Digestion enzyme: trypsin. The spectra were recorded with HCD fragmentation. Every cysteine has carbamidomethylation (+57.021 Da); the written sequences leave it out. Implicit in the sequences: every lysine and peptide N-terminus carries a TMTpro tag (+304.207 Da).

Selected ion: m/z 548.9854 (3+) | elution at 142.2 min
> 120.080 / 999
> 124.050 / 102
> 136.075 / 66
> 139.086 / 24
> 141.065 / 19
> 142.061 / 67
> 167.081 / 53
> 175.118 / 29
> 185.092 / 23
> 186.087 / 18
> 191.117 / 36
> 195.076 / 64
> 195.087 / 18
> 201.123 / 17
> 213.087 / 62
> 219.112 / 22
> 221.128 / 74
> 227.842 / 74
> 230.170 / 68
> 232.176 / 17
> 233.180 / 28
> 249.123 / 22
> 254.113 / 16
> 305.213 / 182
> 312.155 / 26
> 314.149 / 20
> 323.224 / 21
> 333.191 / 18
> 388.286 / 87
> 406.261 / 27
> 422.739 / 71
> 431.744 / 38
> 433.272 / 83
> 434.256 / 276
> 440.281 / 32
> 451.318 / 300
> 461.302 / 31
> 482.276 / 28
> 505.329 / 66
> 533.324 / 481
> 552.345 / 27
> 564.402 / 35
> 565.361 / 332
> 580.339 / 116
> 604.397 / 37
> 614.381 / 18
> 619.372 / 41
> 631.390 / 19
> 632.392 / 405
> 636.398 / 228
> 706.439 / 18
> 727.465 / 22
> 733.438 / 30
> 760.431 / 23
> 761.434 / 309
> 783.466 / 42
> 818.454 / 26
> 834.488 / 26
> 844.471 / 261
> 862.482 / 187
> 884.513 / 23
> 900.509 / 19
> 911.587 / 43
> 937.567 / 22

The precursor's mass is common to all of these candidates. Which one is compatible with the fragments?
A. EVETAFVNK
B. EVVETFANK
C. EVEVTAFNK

B
How many b and y ions does each candidate match? 5 for A, 10 for B and 8 for C.

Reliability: 99%
Interpreted peaks:
451.32 y1
565.36 y2
636.40 y3
783.47 y4
884.51 y5
434.26 b1
533.32 b2
632.39 b3
761.43 b4
862.48 b5
619.37 y3-17
614.38 b3-18
844.47 b5-18
406.26 a1
505.33 a2
604.40 a3
733.44 a4
834.49 a5
186.09 internal-AN
191.12 internal-FA-28
219.11 internal-FA
221.13 internal-TF-28
249.12 internal-TF
120.08 immonium F
305.21 tag ion